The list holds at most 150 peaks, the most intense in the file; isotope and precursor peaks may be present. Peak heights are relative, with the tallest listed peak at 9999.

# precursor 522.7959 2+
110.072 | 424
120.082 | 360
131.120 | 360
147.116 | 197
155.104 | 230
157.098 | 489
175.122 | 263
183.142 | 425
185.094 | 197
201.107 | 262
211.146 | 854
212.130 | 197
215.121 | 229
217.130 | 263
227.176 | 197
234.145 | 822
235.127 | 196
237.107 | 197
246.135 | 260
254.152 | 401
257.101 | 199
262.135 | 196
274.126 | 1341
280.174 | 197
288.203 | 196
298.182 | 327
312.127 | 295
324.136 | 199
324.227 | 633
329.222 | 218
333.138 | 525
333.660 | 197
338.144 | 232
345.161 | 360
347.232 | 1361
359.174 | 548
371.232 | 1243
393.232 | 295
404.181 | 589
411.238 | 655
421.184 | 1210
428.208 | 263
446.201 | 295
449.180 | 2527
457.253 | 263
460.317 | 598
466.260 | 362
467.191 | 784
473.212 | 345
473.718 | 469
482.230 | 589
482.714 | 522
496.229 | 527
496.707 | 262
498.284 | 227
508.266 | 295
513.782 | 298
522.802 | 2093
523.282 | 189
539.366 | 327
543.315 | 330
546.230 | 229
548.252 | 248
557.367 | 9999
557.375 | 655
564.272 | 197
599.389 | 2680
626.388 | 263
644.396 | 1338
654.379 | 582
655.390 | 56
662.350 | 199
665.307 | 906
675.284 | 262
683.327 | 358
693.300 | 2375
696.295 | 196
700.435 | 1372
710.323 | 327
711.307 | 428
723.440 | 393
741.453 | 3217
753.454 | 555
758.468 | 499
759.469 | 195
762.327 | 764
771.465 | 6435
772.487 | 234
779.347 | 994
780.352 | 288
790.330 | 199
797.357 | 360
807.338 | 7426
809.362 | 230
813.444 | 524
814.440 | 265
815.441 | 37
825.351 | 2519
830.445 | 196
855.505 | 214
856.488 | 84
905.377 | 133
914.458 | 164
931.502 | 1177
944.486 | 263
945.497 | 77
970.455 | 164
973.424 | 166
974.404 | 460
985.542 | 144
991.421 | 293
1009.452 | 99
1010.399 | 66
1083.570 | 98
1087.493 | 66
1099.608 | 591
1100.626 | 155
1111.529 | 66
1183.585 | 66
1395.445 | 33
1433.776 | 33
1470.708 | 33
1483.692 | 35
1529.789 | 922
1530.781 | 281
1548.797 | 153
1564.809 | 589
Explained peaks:
y1	175.122
y2	288.203
y5	599.389
y6	700.435
y7	771.465
y8	931.502
y8^2+	466.260
b2	274.126
b3	345.161
b4	446.201
y7-18	753.454
y8-18^2+	457.253
precursor-18^2+	513.782
Rank 1: LC[Carbamidomethyl]ATPTLLR, probability 99%
Modified residues: carbamidomethylation on C2
Elemental formula: C45H81N13O13S
Calculated monoisotopic mass: 1043.5798 Da
Mass error: -2.4 ppm
Share of listed intensity explained: 19%
Bond coverage: 6 of 8
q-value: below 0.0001
Measured neutral mass: 1043.577 Da

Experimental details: The digest was prepared with trypsin.